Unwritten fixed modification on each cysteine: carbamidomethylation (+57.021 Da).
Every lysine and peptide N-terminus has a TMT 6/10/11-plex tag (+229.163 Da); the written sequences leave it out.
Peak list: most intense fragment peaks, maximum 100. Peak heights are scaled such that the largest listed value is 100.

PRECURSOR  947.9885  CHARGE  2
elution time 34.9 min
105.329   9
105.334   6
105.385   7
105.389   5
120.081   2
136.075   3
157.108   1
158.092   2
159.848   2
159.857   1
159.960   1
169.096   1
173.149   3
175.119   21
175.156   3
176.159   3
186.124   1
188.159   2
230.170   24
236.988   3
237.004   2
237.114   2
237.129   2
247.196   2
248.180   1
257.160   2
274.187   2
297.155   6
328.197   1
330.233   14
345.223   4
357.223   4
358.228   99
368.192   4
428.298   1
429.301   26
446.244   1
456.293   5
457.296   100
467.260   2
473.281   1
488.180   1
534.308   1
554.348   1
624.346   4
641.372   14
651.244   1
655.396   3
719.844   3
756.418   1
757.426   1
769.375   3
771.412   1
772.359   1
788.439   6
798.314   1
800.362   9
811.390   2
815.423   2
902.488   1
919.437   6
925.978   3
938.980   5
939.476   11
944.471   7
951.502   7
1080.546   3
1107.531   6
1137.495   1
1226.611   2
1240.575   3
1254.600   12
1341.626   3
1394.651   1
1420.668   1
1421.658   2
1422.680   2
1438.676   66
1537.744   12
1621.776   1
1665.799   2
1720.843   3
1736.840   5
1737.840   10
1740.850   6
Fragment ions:
- y1 +R, 175.12
- y2 +V, 274.19
- y3 +A, 345.22
- y4 +Q, 473.28
- y6 +PA, 641.37
- y7 +F, 788.44
- y8 +Y, 951.50
- y9 +E, 1080.55
- y10 +C, 1240.58
- y11 +T, 1341.63
- y12 +P, 1438.68
- y12++, 719.84
- y13 +V, 1537.74
- y13++, 769.38
- b1 +Q, 358.23
- b2 +V, 457.30
- b3 +P, 554.35
- b4 +T, 655.40
- b5 +C, 815.42
- b6 +E, 944.47
- b7 +Y, 1107.53
- b8 +F, 1254.60
- b10 +PA, 1422.68
- b12 +QA, 1621.78
- b13 +V, 1720.84
- y1-H2O, 157.11
- y1-NH3, 158.09
- y2-NH3, 257.16
- y3-NH3, 328.20
- y6-NH3, 624.35
- y7-NH3, 771.41
- y12-H2O, 1420.67
- y12-NH3, 1421.66
- a1, 330.23
- a2, 429.30
- a8, 1226.61
- parent-H2O++, 938.98
- parent-NH3++, 939.48
- internal-PA, 169.10
- internal-PAQ, 297.16
- internal-PAQA, 368.19
- internal-PAQAV, 467.26
- internal-PTCE, 488.18
- internal-PTCEY, 651.24
- internal-PTCEYF, 798.31
- immonium F, 120.08
- immonium Y, 136.08
- intact tag, 230.17
Best hit: QVPTCEYFPAQAVR
Reliability: 0.99
Alternatives: none in contention
Theoretical neutral mass: 1893.9610 Da
Mass error: +0.8 ppm
Matched intensity: 81%

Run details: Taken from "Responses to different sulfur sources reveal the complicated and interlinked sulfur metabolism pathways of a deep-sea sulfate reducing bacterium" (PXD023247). Organism(s): Oceanidesulfovibrio marinus. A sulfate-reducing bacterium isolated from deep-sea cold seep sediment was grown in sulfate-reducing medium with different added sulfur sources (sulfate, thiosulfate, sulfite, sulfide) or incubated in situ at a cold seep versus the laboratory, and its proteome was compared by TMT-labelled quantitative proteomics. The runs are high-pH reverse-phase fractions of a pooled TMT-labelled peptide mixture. Sample details: run type: fraction series; strain: CS1; material: cells. Peptides were produced with trypsin as the protease. Acquired on Q Exactive Plus with HCD.